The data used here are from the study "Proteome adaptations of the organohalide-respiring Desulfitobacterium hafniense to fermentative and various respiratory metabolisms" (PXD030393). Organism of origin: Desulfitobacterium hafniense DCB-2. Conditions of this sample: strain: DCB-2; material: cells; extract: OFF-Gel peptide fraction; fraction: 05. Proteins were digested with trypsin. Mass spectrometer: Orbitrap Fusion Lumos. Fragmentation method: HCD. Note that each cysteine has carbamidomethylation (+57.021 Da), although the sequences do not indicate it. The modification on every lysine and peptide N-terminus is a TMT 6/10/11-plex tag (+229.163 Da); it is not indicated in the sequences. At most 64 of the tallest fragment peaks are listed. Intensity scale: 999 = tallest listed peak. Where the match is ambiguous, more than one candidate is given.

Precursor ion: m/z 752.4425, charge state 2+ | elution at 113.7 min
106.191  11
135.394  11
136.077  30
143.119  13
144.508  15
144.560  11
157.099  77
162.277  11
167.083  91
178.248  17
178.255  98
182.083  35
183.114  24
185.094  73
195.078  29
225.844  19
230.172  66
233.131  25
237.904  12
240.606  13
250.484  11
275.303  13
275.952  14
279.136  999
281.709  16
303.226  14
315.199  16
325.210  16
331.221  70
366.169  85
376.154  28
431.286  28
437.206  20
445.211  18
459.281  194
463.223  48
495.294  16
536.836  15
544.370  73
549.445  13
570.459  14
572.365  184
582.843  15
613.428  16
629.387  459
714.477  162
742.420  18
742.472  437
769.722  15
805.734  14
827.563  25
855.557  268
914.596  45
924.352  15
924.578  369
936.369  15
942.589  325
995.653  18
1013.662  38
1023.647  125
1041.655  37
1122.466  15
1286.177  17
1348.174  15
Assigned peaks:
182.083  y1
279.136  y2
366.169  y3
463.223  y4
331.221  b1
459.281  b2
572.365  b3
629.387  b4
742.472  b5
855.557  b6
942.589  b7
1041.655  b8
445.211  y4-H2O
924.578  b7-H2O
1023.647  b8-H2O
303.226  a1
431.286  a2
544.370  a3
714.477  a5
827.563  a6
914.596  a7
1013.662  a8
157.099  internal PS-CO
167.083  internal PS-H2O
185.094  internal PS
136.077  imm(Y)
230.172  cleaved tag
Assignment: TQIGIISVPSPY
Chance of being right: 99%
Mods: only the fixed ones | Elemental formula: C67[13C]4H115N14[15N]O20 | Matched intensity: 87% | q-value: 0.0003 | From protein: Redox-sensing transcriptional repressor Rex (rex, B8FVF9) | Position in protein: 146-157 | Measured neutral mass: 1502.870 Da | Order not fixed by the main ion series: none